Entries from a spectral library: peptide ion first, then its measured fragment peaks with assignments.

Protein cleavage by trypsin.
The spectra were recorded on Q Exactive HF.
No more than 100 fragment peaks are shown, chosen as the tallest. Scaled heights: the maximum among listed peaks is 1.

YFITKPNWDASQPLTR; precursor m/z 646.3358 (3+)
136.075 (1.00) imm. Y
283.143 (0.72) a2
129.102 (0.50)
1284.630 (0.43) y11
120.080 (0.39) imm. F
486.302 (0.38) y4
311.138 (0.24) b2
230.149 (0.23) int(TK)
772.428 (0.19) y7
887.453 (0.18) y8
701.389 (0.17) y6
706.864 (0.14) y12++
642.818 (0.12) y11++
813.930 (0.11) y14++
1073.539 (0.10) y9
175.118 (0.10) y1
212.102 (0.10) int(PN)
159.091 (0.09) imm. W
513.207 (0.08) int(PNWD)
888.446 (0.07)
757.382 (0.06) y13++
614.356 (0.06) y5
233.164 (0.06) int(FI-CO)
1187.574 (0.06) y10
224.040 (0.06)
119.048 (0.05)
215.138 (0.05) int(IT)
212.138 (0.04) int(TK-H2O)
101.071 (0.04) imm. Q
300.837 (0.04)
261.157 (0.04) int(FI)
698.345 (0.04) y12-NH3++
629.360 (0.04)
216.096 (0.03) int(SQ)
110.071 (0.03)
187.144 (0.03) int(IT-CO)
469.278 (0.03) y4-NH3
855.432 (0.03)
742.345 (0.03)
584.242 (0.03) int(PNWDA)
243.654 (0.03) y4++
389.249 (0.03) y3
1267.598 (0.02) y11-NH3
276.165 (0.02) y2
244.159 (0.02)
238.122 (0.02)
1701.620 (0.02)
786.393 (0.02)
130.065 (0.02)
171.111 (0.02)
785.396 (0.02)
343.233 (0.02) int(ITK)
806.409 (0.02)
173.129 (0.02)
158.091 (0.02) y1-NH3
697.863 (0.02) y12-H2O++
159.077 (0.02) int(AS)
597.332 (0.02) y5-NH3
740.410 (0.02)
424.218 (0.02) b3
117.756 (0.02)
181.060 (0.02)
362.204 (0.02) int(FIT)
226.151 (0.02)
141.100 (0.02)
177.857 (0.02)
175.104 (0.02)
419.131 (0.02)
236.144 (0.01)
Match probability: 0.99

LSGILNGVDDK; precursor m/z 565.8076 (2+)
760.380 (1.00) y7
129.102 (0.82) y1-H2O
240.134 (0.68) b3-H2O
647.298 (0.68) y6
173.128 (0.68) a2
930.485 (0.61) y9
1017.517 (0.61) y10
258.144 (0.58) b3
175.118 (0.52)
110.071 (0.51)
147.112 (0.48) y1
120.080 (0.48)
533.253 (0.45) y5
201.123 (0.44) b2
143.117 (0.42) int(GI-CO)
377.165 (0.38) y3
262.139 (0.36) y2
136.075 (0.36)
343.233 (0.35) a4
192.068 (0.32)
224.040 (0.32)
706.331 (0.28)
210.025 (0.24)
339.182 (0.24)
130.086 (0.24) y1-NH3
178.053 (0.23)
187.107 (0.23)
183.149 (0.21)
204.134 (0.21)
776.370 (0.19)
371.231 (0.18) b4
916.478 (0.18)
630.270 (0.17) y6-NH3
315.164 (0.17)
104.016 (0.17)
185.164 (0.17)
183.111 (0.17) b2-H2O
873.442 (0.16)
104.052 (0.16)
171.111 (0.15) int(GI)
205.098 (0.15)
223.106 (0.15)
228.132 (0.14) int(LN)
700.377 (0.14)
548.259 (0.13)
185.127 (0.13)
743.347 (0.13) y7-NH3
333.173 (0.12)
157.096 (0.12) int(GV)
819.408 (0.12)
338.179 (0.12)
999.505 (0.12) y10-H2O
215.137 (0.12)
300.829 (0.11)
102.055 (0.11)
143.080 (0.11)
1000.492 (0.11) y10-NH3
155.117 (0.11)
847.435 (0.10)
199.179 (0.10) int(IL-CO)
197.127 (0.10)
226.117 (0.10)
189.068 (0.10)
325.222 (0.09)
101.070 (0.09)
559.907 (0.09)
125.107 (0.09)
476.231 (0.09) y4
171.148 (0.09)
285.157 (0.09)
128.134 (0.09)
211.143 (0.09)
158.091 (0.09)
233.094 (0.09)
145.060 (0.09) int(SG)
715.385 (0.09)
932.472 (0.09)
271.139 (0.08) int(NGV)
742.358 (0.08)
187.142 (0.08)
975.613 (0.08)
504.267 (0.08)
760.241 (0.08)
185.090 (0.08)
240.160 (0.07)
689.380 (0.07)
230.148 (0.07) a3
173.091 (0.07)
387.148 (0.07) int(GVDD)
117.065 (0.07) int(SG-CO)
129.065 (0.06)
116.070 (0.06)
129.092 (0.06)
227.174 (0.06) int(IL)
159.090 (0.06)
157.132 (0.06)
386.163 (0.06) int(NGVD)
172.071 (0.06) int(NG)
708.328 (0.06)
225.097 (0.06)
Match probability: 0.99